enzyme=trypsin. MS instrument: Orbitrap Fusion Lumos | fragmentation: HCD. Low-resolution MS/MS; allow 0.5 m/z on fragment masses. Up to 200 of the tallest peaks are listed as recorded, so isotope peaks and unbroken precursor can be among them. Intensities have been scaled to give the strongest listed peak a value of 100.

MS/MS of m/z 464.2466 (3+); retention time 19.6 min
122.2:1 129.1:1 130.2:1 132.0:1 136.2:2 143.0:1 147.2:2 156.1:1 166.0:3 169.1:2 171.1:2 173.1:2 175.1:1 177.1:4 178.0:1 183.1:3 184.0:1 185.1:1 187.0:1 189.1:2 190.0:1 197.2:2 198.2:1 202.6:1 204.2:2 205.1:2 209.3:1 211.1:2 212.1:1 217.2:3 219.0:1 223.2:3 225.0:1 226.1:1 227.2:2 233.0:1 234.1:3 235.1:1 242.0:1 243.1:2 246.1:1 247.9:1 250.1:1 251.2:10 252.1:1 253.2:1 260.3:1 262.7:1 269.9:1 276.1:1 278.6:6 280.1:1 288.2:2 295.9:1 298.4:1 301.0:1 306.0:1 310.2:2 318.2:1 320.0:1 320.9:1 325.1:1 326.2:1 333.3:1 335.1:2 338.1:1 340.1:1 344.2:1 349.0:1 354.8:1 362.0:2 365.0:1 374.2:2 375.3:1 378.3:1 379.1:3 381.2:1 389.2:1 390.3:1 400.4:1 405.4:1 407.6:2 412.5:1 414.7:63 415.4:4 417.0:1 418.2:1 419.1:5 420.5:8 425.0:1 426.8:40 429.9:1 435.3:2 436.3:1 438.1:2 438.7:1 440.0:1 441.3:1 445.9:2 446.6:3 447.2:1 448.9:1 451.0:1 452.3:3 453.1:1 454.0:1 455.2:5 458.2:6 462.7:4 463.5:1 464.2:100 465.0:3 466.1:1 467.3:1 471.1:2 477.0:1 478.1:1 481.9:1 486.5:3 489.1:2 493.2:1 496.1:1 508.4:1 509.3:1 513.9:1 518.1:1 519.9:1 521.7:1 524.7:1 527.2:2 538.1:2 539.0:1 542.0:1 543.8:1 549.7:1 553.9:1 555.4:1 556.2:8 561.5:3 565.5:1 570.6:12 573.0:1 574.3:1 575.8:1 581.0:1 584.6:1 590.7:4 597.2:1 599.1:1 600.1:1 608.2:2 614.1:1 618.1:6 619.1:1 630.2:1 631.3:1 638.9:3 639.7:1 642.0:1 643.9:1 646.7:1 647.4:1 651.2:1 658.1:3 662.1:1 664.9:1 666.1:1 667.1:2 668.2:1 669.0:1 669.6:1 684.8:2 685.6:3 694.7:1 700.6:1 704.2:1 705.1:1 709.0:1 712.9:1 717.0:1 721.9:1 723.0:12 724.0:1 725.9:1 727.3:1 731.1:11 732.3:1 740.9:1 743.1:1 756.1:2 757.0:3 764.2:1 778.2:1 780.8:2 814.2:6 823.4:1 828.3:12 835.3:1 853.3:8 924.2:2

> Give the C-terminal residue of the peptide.
Arginine (R).

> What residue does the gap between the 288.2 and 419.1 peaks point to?
Between the peaks lies a gap of 130.9, matching methionine (M), for which the residue mass is 131.0.

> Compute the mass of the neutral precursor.
Take the m/z, subtract 1.00728, multiply what remains by 3, and you get 1389.718 Da.

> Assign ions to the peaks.
* 251.2 = b2
* 278.6 = y4²⁺
* 288.2 = y2
* 338.1 = b3
* 419.1 = y3
* 426.8 = y11³⁺
* 458.2 = precursor-H2O³⁺
* 556.2 = y4
* 570.6 = y10²⁺
* 853.3 = y7

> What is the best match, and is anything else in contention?
1. IHSEAPSIHMIR (prob. 0.99)

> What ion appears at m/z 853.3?
What appears at m/z 853.3 is y7, namely the last 7 residues (PSIHMIR), charge 1+.

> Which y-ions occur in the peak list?
y2, y3, y4, y7, y10 and y11.